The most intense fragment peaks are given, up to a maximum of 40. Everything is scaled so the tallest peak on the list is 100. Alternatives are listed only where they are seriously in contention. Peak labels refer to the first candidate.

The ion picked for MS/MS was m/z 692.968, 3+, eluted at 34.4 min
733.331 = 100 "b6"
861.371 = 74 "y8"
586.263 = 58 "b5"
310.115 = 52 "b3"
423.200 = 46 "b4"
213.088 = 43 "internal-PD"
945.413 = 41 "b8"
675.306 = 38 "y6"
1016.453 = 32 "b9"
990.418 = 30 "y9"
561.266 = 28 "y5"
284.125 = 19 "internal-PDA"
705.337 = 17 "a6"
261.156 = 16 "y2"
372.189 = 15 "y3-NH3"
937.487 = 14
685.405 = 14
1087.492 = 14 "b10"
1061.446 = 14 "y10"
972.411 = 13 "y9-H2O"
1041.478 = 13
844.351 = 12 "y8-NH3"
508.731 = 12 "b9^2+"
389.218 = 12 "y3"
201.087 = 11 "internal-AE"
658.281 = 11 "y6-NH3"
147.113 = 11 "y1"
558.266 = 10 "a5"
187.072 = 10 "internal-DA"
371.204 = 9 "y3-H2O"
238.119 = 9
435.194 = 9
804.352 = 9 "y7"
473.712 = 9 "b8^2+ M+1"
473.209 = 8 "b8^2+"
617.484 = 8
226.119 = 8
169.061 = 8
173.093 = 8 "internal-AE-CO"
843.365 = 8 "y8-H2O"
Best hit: DGHIYFPDAAEGENGDQNK
Confidence in the match: 99%
Modifications: none
Elemental formula: C88H125N25O34
Calculated mass: 2075.8821 Da
Share of listed intensity explained: 90%
Backbone bonds with an ion: 14 of 18
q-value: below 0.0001
Protein match: PCI domain-containing protein (FUG_LOCUS562620, A0A2H3GPT9)
Protein's organism: Gibberella zeae

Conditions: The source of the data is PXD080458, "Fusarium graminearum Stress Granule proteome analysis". Sample species: Fusarium graminearum. Conditions of this sample: extract: stress granule-enriched fraction. The protein sample was treated with trypsin for digestion. Spectra from Q Exactive.